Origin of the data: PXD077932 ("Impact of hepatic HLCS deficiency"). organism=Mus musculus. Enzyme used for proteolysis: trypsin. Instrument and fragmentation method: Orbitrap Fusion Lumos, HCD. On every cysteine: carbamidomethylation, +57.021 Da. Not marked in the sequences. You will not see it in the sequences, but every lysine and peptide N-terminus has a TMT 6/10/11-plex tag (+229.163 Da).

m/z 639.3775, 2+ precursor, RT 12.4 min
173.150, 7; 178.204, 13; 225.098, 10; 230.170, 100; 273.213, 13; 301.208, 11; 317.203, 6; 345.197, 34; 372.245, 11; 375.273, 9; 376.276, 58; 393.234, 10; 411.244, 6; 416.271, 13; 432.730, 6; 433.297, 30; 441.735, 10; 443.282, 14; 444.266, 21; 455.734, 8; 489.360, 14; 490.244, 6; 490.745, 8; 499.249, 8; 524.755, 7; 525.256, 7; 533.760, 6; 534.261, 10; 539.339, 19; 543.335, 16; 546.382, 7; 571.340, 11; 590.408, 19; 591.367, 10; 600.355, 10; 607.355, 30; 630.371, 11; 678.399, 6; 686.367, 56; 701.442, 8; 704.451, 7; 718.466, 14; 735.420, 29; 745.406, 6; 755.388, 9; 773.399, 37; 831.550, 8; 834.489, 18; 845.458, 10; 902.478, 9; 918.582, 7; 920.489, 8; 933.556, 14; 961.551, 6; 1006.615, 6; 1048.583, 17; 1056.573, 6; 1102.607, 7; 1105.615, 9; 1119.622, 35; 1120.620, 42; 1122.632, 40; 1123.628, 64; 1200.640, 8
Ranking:
* DVVGSGTGK, probability 99%
Chemical formula: C49[13C]8H98N12[15N]2O18
Calculated mass: 1276.7393 Da
Precursor mass error: +0.9 ppm
Matched intensity: 37%
Bond coverage: 7 of 8
Protein: BCAS3 microtubule associated cell migration factor (Bcas3, F6VJ09)
Protein's organism: Mus musculus
Explained peaks: 230.170 is tag ion, 317.203 is a(1)+, 345.197 is b(1)+, 376.276 is y(1)+, 416.271 is a(2)+, 433.297 is y(2)+, 444.266 is b(2)+, 543.335 is b(3)+, 591.367 is y(4)+, 600.355 is b(4)+, 630.371 is precursor-H2O++, 678.399 is y(5)+, 735.420 is y(6)+, 834.489 is y(7)+, 845.458 is b(7)+, 902.478 is b(8)+, 933.556 is y(8)+